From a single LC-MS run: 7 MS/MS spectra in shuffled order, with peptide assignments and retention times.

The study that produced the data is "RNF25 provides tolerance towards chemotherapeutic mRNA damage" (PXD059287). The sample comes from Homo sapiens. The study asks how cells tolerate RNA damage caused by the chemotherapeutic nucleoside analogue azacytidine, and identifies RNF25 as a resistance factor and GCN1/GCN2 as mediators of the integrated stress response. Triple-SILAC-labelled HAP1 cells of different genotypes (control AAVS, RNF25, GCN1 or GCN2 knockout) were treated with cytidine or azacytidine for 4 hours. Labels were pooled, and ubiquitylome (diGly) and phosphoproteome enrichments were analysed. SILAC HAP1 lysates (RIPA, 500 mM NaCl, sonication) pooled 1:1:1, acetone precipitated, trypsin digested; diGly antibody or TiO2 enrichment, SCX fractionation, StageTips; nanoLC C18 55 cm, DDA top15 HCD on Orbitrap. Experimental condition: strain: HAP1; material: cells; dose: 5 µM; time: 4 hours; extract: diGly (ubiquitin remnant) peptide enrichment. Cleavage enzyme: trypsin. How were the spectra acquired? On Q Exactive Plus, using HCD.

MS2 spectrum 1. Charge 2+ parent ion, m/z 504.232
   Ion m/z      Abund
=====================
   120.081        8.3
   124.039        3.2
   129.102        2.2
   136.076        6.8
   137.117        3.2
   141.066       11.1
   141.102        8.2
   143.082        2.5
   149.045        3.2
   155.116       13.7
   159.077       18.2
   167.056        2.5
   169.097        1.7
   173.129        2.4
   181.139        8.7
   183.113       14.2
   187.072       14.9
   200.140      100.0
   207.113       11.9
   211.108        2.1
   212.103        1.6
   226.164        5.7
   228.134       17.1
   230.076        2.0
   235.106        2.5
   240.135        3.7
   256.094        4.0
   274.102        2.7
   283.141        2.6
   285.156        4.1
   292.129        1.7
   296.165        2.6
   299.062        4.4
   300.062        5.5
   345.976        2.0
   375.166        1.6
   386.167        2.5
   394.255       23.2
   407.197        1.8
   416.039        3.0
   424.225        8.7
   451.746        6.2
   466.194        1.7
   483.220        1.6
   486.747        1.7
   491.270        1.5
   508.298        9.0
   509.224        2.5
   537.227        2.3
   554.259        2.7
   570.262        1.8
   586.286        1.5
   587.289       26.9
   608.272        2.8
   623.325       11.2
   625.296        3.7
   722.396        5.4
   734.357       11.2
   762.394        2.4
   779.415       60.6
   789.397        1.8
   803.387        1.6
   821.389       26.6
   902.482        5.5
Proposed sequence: GESFYQDR(+6)
Chance of being right: 99%
Assigned peaks: 181.139: y1; 296.165: y2; 424.225: y3; 587.289: y4; 734.357: y5; 821.389: y6; 187.072: b2; 274.102: b3; 407.197: y3-NH3; 570.262: y4-NH3; 256.094: b3-H2O; 159.077: a2; 120.081: imm(F); 136.076: imm(Y)
Retention time: 28.5 min

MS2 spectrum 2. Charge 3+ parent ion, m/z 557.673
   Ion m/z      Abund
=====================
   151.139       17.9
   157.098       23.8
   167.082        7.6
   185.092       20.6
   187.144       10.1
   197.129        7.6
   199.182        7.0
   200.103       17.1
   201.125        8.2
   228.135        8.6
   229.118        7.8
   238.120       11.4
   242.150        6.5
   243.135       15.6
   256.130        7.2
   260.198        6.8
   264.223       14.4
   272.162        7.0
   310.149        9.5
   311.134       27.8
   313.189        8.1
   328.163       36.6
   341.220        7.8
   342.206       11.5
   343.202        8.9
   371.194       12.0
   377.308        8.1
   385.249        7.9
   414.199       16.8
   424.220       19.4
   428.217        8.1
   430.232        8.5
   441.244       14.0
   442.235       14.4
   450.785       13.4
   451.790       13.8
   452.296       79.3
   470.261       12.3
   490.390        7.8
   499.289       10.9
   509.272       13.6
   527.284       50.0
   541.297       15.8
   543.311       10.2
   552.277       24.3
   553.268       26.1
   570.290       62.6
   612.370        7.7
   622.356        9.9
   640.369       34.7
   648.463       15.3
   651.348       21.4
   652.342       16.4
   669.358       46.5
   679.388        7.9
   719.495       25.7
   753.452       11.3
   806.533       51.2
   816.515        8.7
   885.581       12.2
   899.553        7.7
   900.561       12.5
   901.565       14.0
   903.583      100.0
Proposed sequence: QAQIEVVPSASALIIK(+4)
Chance of being right: 99%
Assigned peaks: 151.139: y1; 264.223: y2; 377.308: y3; 490.390: y4; 648.463: y6; 719.495: y7; 806.533: y8; 903.583: y9; 452.296: y9++; 200.103: b2; 328.163: b3; 441.244: b4; 570.290: b5; 669.358: b6; 885.581: y9-H2O; 310.149: b3-H2O; 311.134: b3-NH3; 424.220: b4-NH3; 552.277: b5-H2O; 553.268: b5-NH3; 651.348: b6-H2O; 157.098: int(PS-CO); 167.082: int(PS-H2O); 185.092: int(PS); 197.129: int(VP); 201.125: int(EV-CO); 229.118: int(EV); 238.120: int(PSA-H2O); 242.150: int(QI); 243.135: int(IE); 256.130: int(PSA); 272.162: int(SAL); 313.189: int(AQI); 342.206: int(IEV); 371.194: int(QIE); 385.249: int(SALI); 414.199: int(PSASA); 470.261: int(QIEV); 527.284: int(PSASAL)
Retention time: 67.3 min

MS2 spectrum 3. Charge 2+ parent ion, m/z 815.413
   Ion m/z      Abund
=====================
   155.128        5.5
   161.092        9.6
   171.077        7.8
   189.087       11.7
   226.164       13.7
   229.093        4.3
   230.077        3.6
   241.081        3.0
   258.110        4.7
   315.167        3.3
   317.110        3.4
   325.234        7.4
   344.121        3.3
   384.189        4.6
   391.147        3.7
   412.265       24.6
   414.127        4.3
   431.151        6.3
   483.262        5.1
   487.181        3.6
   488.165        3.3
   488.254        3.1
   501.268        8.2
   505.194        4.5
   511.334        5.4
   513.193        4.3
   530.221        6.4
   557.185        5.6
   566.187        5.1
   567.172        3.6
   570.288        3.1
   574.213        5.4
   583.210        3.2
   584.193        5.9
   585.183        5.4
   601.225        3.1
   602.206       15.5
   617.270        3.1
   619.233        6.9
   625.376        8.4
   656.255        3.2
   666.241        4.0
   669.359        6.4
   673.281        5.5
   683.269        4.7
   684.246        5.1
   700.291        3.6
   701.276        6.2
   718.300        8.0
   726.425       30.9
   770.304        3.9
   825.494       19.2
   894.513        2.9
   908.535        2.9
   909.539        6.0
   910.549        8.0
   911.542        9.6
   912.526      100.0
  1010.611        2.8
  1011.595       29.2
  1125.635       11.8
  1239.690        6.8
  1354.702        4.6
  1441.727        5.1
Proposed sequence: TSSDNNVSVTNVSVAK(+8)
Chance of being right: 99%
Assigned peaks: 155.128: y1; 226.164: y2; 325.234: y3; 412.265: y4; 511.334: y5; 625.376: y6; 726.425: y7; 825.494: y8; 912.526: y9; 1011.595: y10; 1125.635: y11; 1239.690: y12; 1354.702: y13; 1441.727: y14; 189.087: b2; 391.147: b4; 505.194: b5; 619.233: b6; 718.300: b7; 894.513: y9-H2O; 171.077: b2-H2O; 258.110: b3-H2O; 487.181: b5-H2O; 488.165: b5-NH3; 601.225: b6-H2O; 602.206: b6-NH3; 700.291: b7-H2O; 701.276: b7-NH3; 161.092: a2; 229.093: int(NN); 230.077: int(DN); 315.167: int(VTN); 317.110: int(SDN); 344.121: int(DNN); 431.151: int(SDNN)
Retention time: 35.7 min

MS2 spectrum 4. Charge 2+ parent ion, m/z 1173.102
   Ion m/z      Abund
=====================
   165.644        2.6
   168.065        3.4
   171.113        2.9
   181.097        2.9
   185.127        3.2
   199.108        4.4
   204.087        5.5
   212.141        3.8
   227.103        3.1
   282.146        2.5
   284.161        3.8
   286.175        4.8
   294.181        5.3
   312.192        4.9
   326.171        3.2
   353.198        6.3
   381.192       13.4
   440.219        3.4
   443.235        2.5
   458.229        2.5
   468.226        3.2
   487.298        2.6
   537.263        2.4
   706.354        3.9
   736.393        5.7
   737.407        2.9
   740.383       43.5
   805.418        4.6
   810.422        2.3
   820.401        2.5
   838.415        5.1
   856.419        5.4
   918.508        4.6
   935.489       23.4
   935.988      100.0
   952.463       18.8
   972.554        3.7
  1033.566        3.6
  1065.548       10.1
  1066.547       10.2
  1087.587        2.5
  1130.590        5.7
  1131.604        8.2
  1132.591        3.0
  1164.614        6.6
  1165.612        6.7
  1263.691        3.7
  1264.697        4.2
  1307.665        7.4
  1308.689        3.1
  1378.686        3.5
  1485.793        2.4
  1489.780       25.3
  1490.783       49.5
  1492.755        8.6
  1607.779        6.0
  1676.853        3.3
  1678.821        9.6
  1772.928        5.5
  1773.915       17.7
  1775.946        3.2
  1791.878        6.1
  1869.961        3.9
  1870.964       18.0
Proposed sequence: TSLSSPPWPEVVLPDPVEETR(+10)
Chance of being right: 99%
Assigned peaks: 185.127: y1; 286.175: y2; 740.383: y6; 952.463: y8; 1065.548: y9; 1164.614: y10; 1263.691: y11; 1489.780: y13; 1772.928: y15; 1869.961: y16; 935.489: y16++; 856.419: b8; 1490.783: b14; 736.393: y13-H2O++; 284.161: b3-H2O; 458.229: b5-H2O; 838.415: b8-H2O; 282.146: int(SPP); 326.171: int(PEV); 381.192: int(PPW); 468.226: int(SPPW); 706.354: int(PPWPEV); 1066.547: y9 isotope; 1165.612: y10 isotope; 1264.697: y11 isotope
Retention time: 78.2 min

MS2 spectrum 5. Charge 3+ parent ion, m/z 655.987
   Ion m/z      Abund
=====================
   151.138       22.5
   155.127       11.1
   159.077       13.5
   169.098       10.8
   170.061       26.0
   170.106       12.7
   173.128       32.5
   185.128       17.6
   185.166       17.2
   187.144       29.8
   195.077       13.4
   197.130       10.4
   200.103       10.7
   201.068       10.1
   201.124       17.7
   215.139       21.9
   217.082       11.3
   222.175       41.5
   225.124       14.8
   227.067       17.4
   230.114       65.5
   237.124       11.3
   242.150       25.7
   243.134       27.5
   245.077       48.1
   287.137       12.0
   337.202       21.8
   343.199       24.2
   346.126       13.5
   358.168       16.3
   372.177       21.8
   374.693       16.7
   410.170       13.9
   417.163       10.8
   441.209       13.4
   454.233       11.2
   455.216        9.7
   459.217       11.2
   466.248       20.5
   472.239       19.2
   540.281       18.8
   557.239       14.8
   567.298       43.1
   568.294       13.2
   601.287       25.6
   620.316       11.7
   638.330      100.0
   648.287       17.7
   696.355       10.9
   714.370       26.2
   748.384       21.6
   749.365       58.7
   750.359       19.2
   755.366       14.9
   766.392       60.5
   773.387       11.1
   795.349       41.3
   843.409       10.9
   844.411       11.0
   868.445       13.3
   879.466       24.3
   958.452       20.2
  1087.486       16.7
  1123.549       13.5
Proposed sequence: TQLEELEDELQATEDAK(+4)
Chance of being right: 99%
Assigned peaks: 151.138: y1; 222.175: y2; 337.202: y3; 466.248: y4; 567.298: y5; 638.330: y6; 766.392: y7; 879.466: y8; 1123.549: y10; 230.114: b2; 343.199: b3; 472.239: b4; 601.287: b5; 714.370: b6; 843.409: b7; 958.452: b8; 1087.486: b9; 620.316: y6-H2O; 748.384: y7-H2O; 749.365: y7-NH3; 374.693: y7-H2O++; 454.233: b4-H2O; 455.216: b4-NH3; 696.355: b6-H2O; 200.103: int(QA); 215.139: int(LE-CO); 217.082: int(ED-CO); 225.124: int(LE-H2O); 227.067: int(ED-H2O); 242.150: int(QL); 243.134: int(LE); 245.077: int(ED); 346.126: int(TED); 372.177: int(LEE); 417.163: int(ATED); 844.411: b7 isotope
Retention time: 66.6 min

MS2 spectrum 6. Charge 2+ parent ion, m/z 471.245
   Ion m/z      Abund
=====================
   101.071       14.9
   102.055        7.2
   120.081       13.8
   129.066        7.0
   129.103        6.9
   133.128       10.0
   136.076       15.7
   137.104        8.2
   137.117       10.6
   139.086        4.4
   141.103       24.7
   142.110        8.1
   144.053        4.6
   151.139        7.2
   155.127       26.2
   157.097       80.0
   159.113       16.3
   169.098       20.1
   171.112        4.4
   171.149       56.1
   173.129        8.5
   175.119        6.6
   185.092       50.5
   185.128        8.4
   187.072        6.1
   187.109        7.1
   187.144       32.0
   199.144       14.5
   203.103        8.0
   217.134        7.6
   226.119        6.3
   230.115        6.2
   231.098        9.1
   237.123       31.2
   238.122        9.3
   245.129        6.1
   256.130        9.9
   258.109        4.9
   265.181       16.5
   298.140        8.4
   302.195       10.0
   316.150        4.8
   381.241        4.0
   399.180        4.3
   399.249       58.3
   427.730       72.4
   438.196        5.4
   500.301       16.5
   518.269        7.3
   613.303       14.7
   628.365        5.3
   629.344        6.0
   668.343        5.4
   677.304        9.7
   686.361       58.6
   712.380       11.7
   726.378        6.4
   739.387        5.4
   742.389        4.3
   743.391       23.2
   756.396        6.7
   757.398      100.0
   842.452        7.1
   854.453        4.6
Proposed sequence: SPAGETPFK(+8)
Chance of being right: 99%
Assigned peaks: 155.127: y1; 302.195: y2; 399.249: y3; 500.301: y4; 629.344: y5; 686.361: y6; 757.398: y7; 854.453: y8; 427.730: y8++; 185.092: b2; 256.130: b3; 137.117: y1-H2O; 381.241: y3-H2O; 739.387: y7-H2O; 238.122: b3-H2O; 157.097: a2; 101.071: int(AG-CO); 129.066: int(AG); 141.103: int(PA-CO); 169.098: int(PA); 187.072: int(GE); 203.103: int(ET-CO); 217.134: int(PF-CO); 226.119: int(PAG); 231.098: int(ET); 245.129: int(PF); 258.109: int(AGE); 102.055: imm(E); 120.081: imm(F)
Retention time: 30.0 min

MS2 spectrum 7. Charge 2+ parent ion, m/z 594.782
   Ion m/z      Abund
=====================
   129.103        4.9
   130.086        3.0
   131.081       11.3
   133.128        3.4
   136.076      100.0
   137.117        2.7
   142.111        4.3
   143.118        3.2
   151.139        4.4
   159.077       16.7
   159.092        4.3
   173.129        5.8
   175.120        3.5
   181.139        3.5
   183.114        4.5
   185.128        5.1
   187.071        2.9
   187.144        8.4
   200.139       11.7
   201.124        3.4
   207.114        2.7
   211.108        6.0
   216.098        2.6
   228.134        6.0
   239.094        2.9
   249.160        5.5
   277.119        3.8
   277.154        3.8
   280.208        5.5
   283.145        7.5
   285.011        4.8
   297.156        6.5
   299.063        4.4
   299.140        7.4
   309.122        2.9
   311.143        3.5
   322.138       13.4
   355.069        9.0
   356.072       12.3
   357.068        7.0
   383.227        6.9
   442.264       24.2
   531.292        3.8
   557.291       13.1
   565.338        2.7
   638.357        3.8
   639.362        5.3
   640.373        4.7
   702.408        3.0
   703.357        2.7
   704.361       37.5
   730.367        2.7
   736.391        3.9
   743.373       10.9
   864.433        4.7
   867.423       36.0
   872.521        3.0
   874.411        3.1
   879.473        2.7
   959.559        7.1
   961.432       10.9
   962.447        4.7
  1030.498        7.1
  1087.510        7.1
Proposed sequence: TGYYFDGISR(+10)
Chance of being right: 99%
Assigned peaks: 185.128: y1; 442.264: y4; 557.291: y5; 704.361: y6; 867.423: y7; 1030.498: y8; 1087.510: y9; 159.077: b2; 322.138: b3; 131.081: a2; 173.129: int(IS-CO); 183.114: int(IS-H2O); 201.124: int(IS); 136.076: imm(Y)
Retention time: 49.0 min